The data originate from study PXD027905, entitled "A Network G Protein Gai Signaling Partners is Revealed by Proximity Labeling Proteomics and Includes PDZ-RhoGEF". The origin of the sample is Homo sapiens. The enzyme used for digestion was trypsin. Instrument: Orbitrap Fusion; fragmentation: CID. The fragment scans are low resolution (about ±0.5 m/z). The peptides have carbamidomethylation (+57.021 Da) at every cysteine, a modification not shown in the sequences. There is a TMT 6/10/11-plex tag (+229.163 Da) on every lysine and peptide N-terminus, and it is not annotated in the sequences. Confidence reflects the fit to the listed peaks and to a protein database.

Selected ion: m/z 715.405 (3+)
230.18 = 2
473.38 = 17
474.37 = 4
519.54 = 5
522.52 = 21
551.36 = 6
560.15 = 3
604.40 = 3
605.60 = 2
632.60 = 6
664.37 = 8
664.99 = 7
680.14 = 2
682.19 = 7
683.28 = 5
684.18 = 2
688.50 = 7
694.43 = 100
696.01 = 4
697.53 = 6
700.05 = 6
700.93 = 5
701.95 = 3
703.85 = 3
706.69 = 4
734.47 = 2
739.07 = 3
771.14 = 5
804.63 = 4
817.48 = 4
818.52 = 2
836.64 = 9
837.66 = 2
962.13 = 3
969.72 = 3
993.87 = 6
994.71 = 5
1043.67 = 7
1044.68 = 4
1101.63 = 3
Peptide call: LKMPDM(+15.99)HVNMPK
Confidence: 0.90
Competing matches: none close
PTMs: oxidation on M6 | Chemical formula: C86[13C]12H165N20[15N]3O23S3 | Bonds covered: 4 of 11 | Protein match: Neuroblast differentiation-associated protein AHNAK (AHNAK, Q09666) | Neutral mass: 2143.193 Da | Order not shown by the fragments: L1-D5, M6-H7, V8-N9, P11-K12
Matched peaks:
mz,ion
473.38,y2
474.37,y2 M+1
522.52,b5^2+
551.36,y7^2+
604.40,y3
664.37,b7^2+
771.14,b9^2+
817.48,y5
818.52,y5 M+1
836.64,b10^2+
1043.67,b5
1044.68,b5 M+1
1101.63,y7